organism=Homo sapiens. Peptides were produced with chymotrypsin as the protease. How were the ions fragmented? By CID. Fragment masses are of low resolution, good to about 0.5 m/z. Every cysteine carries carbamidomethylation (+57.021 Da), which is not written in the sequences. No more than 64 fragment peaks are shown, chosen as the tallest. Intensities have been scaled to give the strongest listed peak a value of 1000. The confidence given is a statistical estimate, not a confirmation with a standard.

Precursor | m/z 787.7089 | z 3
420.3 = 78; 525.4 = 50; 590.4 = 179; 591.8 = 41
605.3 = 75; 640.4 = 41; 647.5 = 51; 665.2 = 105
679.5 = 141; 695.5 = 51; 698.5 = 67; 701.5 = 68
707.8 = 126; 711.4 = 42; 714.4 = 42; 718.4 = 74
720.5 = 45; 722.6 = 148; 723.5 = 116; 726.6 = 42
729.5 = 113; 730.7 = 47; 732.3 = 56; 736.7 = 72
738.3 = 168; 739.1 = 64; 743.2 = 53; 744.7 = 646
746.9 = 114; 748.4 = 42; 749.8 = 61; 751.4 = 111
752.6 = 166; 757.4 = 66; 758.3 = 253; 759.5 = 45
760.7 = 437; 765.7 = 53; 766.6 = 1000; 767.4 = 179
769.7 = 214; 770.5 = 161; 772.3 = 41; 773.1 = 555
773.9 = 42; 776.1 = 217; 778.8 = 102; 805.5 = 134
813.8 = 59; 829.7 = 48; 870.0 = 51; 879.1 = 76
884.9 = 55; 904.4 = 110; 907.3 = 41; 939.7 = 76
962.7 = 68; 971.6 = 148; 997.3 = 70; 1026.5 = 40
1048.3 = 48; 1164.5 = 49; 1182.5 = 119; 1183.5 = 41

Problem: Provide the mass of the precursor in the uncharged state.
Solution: (m/z − 1.00728) × 3 = 2360.105 Da.

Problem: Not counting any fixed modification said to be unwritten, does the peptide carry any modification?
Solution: Yes. To report: oxidation on M11.

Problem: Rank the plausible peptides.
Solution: EHRLECGANDM[Oxidation]KVSLGKCQL, 99%

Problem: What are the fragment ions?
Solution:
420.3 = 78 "y3"; 525.4 = 50 "n/a"; 590.4 = 179 "y10^2"; 591.8 = 41 "b10^2"
605.3 = 75 "y5"; 640.4 = 41 "n/a"; 647.5 = 51 "n/a"; 665.2 = 105 "b11^2 or b5"
679.5 = 141 "n/a"; 695.5 = 51 "n/a"; 698.5 = 67 "n/a"; 701.5 = 68 "n/a"
707.8 = 126 "n/a"; 711.4 = 42 "n/a"; 714.4 = 42 "n/a"; 718.4 = 74 "y6"
720.5 = 45 "n/a"; 722.6 = 148 "n/a"; 723.5 = 116 "n/a"; 726.6 = 42 "n/a"
729.5 = 113 "b12^2"; 730.7 = 47 "n/a"; 732.3 = 56 "n/a"; 736.7 = 72 "n/a"
738.3 = 168 "n/a"; 739.1 = 64 "n/a"; 743.2 = 53 "n/a"; 744.7 = 646 "y19^3"
746.9 = 114 "n/a"; 748.4 = 42 "n/a"; 749.8 = 61 "n/a"; 751.4 = 111 "n/a"
752.6 = 166 "n/a"; 757.4 = 66 "n/a"; 758.3 = 253 "n/a"; 759.5 = 45 "n/a"
760.7 = 437 "n/a"; 765.7 = 53 "n/a"; 766.6 = 1000 "n/a"; 767.4 = 179 "n/a"
769.7 = 214 "n/a"; 770.5 = 161 "n/a"; 772.3 = 41 "n/a"; 773.1 = 555 "n/a"
773.9 = 42 "n/a"; 776.1 = 217 "n/a"; 778.8 = 102 "b13^2"; 805.5 = 134 "y7"
813.8 = 59 "n/a"; 829.7 = 48 "n/a"; 870.0 = 51 "n/a"; 879.1 = 76 "b15^2"
884.9 = 55 "n/a"; 904.4 = 110 "y8"; 907.3 = 41 "n/a"; 939.7 = 76 "n/a"
962.7 = 68 "n/a"; 971.6 = 148 "b17^2"; 997.3 = 70 "n/a"; 1026.5 = 40 "n/a"
1048.3 = 48 "n/a"; 1164.5 = 49 "n/a"; 1182.5 = 119 "b10"; 1183.5 = 41 "b10 isotope"

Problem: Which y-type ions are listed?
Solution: y3, y5, y6, y7, y8, y10 and y19.

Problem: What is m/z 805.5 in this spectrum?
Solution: m/z 805.5 is y7: the last 7 residues (SLGKCQL), charge 1+.

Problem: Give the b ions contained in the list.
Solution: b10, b12, b13, b15 and b17.